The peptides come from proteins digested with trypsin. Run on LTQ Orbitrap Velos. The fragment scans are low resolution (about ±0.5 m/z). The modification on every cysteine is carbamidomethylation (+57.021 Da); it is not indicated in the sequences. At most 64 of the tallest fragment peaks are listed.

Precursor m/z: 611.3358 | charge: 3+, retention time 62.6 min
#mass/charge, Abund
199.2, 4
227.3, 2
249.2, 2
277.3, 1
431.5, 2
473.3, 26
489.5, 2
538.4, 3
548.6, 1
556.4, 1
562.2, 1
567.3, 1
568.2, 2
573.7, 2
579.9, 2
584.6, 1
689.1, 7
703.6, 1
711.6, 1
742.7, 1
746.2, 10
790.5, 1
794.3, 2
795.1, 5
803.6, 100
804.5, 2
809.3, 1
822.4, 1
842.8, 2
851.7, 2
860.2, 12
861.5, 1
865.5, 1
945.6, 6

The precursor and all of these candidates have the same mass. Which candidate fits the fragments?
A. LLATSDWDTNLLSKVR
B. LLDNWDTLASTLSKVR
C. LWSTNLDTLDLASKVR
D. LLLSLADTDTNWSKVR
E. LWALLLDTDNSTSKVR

Best fit: B

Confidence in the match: 0.99
Identified fragments: y10++ (538.4); y12++ (689.1); y13++ (746.2); y14++ (803.6); y15++ (860.2); a2+ (199.2)